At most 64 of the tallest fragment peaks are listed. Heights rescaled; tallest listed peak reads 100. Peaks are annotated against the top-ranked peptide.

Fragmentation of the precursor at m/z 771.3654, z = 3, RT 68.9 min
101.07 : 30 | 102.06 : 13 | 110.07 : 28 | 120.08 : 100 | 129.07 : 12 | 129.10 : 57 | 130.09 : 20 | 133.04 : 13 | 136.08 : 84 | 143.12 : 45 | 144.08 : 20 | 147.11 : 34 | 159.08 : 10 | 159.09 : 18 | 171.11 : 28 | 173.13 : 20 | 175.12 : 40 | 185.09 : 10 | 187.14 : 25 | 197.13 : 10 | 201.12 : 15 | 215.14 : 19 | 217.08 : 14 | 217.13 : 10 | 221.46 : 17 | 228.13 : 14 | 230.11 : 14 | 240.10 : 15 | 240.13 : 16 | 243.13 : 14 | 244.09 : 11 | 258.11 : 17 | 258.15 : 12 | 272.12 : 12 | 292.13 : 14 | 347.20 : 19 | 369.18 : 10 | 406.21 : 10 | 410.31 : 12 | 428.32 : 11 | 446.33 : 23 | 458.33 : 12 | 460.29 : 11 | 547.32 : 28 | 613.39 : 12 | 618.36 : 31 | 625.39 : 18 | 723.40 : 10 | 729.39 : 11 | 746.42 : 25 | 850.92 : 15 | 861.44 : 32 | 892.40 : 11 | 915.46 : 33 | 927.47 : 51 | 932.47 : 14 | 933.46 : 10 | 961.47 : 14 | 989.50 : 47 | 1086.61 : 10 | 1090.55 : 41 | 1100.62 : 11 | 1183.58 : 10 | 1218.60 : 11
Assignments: y1 175.12 | y3 347.20 | y4 460.29 | y5 547.32 | y6 618.36 | y7 746.42 | y8 861.44 | y9 932.47 | y10 989.50 | y11 1090.55 | y12 1218.60 | b2 171.11 | b3 258.15 | y7-17 729.39 | y9-17 915.46 | b3-18 240.13 | b4-18 369.18 | a2 143.12 | int. TGA 230.11 | int. GAD 244.09 | int. AAE 272.12 | Q immonium 101.07 | E immonium 102.06 | Y immonium 136.08
Top hit: GLSEMAAEAAYQTGADQASITAR (confidence 99%)
PTMs: none | Calculated mass: 2311.0750 Da | Precursor mass error: -0.3 ppm | Share of listed intensity explained: 45% | From protein: Diablo IAP-binding mitochondrial protein (DIABLO, Q9NR28) | Protein positions: 162-184 | Species: Homo sapiens

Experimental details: Origin (species): Homo sapiens. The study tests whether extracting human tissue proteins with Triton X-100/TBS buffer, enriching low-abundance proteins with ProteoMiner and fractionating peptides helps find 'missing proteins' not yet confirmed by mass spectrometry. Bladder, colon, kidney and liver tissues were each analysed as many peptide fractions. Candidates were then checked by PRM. Sample details: material: liver tissue; method: LC-MS/MS, Q Exactive HF. Peptide fragmentation: HCD.